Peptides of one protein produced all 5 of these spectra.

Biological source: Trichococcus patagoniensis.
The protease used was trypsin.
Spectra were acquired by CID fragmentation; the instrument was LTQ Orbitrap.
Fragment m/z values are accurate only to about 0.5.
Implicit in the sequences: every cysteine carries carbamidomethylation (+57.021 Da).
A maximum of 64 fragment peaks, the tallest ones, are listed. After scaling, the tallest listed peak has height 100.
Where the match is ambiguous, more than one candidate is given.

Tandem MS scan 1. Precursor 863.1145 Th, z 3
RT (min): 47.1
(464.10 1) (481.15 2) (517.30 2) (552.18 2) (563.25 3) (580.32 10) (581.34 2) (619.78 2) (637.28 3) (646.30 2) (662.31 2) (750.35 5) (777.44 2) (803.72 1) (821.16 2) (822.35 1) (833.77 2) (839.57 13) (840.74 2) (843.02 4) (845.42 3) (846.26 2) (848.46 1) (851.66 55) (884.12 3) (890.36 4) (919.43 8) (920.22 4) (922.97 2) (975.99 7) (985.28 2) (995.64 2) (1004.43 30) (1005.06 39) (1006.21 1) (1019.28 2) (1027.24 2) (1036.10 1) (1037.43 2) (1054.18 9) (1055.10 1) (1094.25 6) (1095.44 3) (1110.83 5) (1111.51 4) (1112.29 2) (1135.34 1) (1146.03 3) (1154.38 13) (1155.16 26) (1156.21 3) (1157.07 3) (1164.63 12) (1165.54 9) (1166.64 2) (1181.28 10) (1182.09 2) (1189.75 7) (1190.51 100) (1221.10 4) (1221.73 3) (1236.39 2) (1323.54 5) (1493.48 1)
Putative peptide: AHASNVGIASNLESAAGFLMEKEIK, probability 99%
Fragment matches:
517.30	y4
563.25	b6-NH3
580.32	b6
581.34	b6 iso1
637.28	b7
662.31	y12^2
750.35	b8
821.16	b9
839.57	y24^3
884.12	y16^2
919.43	y17^2
975.99	y18^2
1004.43	y19^2 or b11-H2O
1054.18	y20^2
1154.38	y22^2
1164.63	b23^2
1181.28	y23-H2O^2
1190.51	y23^2
1221.10	b24^2
1323.54	y12

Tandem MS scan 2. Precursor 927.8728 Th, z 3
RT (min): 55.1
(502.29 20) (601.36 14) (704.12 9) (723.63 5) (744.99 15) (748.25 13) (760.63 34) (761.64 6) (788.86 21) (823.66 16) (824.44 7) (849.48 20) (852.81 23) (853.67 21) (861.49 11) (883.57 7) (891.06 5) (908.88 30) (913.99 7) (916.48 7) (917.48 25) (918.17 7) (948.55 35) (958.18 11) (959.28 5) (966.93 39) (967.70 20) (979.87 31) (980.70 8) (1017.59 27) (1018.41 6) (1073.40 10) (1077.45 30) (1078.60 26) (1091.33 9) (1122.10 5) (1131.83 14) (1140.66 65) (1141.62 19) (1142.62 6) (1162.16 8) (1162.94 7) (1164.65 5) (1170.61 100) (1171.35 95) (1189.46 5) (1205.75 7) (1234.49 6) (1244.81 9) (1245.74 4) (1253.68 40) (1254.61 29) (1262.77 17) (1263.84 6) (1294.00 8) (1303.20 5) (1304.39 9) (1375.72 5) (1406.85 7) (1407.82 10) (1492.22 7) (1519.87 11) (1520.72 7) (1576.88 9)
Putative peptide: LSLKPVADRLAELLGKEVTFVPETR, probability 99%
Fragment matches:
502.29	y4
601.36	y5
704.12	b13^2
744.99	y13^2
760.63	b14^2
788.86	b15^2
823.66	y22^3
849.48	y7
861.49	y23^3
917.48	b17^2
948.55	y8
958.18	b18-H2O^2
966.93	b18^2
979.87	y17^2
1017.59	b19^2
1077.45	y9
1091.33	b20^2
1122.10	y20^2
1131.83	b21-H2O^2
1140.66	b21^2
1164.65	b11
1170.61	y21^2
1189.46	b22^2
1205.75	y10
1253.68	b23^2
1262.77	y11
1263.84	y11 iso1
1304.39	b24^2
1375.72	y12
1406.85	b13
1519.87	b14
1520.72	b14 iso1
1576.88	b15

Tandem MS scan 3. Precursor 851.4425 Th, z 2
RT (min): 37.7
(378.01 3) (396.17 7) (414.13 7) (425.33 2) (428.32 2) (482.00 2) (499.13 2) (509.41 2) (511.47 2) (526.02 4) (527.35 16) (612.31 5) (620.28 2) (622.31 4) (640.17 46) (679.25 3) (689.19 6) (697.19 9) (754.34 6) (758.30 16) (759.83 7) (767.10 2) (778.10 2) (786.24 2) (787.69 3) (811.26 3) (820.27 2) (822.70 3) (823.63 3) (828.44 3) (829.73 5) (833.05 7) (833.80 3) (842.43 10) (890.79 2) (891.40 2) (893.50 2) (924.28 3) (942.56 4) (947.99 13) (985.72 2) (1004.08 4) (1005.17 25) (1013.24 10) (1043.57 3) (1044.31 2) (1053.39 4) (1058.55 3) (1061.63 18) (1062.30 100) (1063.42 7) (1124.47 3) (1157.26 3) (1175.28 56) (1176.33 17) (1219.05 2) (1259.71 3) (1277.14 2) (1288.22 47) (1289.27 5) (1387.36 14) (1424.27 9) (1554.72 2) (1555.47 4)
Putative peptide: ADKVLIGGGMAYTFMK, probability 99%
Fragment matches:
414.13	b4
499.13	a5
526.02	y4
527.35	b5
622.31	b6-H2O
640.17	b6
679.25	b7-H2O
689.19	y5
697.19	b7
754.34	b8
758.30	y14^2
811.26	b9
842.43	p-H2O^2
924.28	b10-H2O
947.99	y8
1005.17	y9
1013.24	b11
1044.31	y10-H2O
1062.30	y10
1063.42	y10 iso1
1157.26	y11-H2O
1175.28	y11
1288.22	y12
1289.27	y12 iso1
1387.36	y13
1424.27	b14
1555.47	b15

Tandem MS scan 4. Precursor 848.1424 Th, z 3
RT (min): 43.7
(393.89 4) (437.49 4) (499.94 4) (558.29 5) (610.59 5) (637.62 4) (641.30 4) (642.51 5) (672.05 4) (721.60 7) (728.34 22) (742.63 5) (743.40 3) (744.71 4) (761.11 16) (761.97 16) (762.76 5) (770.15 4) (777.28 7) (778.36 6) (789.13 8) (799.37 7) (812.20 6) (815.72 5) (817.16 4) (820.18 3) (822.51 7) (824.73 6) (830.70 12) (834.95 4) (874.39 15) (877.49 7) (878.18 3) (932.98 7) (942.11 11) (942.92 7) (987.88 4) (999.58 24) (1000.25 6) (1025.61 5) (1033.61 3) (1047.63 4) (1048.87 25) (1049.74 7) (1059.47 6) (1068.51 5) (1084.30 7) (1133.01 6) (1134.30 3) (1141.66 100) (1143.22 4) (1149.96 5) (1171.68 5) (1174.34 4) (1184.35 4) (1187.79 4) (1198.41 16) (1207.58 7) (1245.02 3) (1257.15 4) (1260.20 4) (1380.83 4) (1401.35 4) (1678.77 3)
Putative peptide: FIGGAVDEPVRPFVAILGGAKVSDK, probability 99%
Fragment matches:
761.11	y8 or b23^3
789.13	b8
834.95	b16^2
874.39	y9
877.49	y17^2
942.11	y18^2
999.58	y19^2
1048.87	y20^2
1141.66	y23^2
1198.41	y24^2 or b24^2

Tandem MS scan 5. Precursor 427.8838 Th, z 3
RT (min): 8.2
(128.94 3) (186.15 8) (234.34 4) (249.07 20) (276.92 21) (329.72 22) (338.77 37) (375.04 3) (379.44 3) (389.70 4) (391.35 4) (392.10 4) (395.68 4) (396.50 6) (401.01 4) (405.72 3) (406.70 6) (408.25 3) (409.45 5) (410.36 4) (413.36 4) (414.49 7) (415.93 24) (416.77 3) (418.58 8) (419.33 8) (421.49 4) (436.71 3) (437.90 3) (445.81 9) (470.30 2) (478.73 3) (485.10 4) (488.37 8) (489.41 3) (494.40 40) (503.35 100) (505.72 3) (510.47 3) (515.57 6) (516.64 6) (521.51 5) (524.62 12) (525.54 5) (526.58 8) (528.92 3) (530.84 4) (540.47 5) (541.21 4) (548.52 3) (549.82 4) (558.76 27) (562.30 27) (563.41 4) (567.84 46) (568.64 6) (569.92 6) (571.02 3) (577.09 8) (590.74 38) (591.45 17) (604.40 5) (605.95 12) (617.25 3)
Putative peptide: FEDVDGKKESK, probability 99%
Fragment matches:
249.07	a2
276.92	b2
329.72	y6-H2O^2
338.77	y6^2
392.10	b3
445.81	y8^2
494.40	y9-H2O^2
503.35	y9^2
524.62	b9^2
567.84	y10^2

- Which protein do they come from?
  Phosphoglycerate kinase (pgk, A0A2T5IN96).

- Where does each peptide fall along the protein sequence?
  LSLKPVADRLAELLGKEVTFVPETR (72-96), FEDVDGKKESK (120-130), AHASNVGIASNLESAAGFLMEKEIK (157-181), FIGGAVDEPVRPFVAILGGAKVSDK (182-206), ADKVLIGGGMAYTFMK (217-232).

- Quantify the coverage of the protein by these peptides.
  A total of 102 of 396 residues (26%).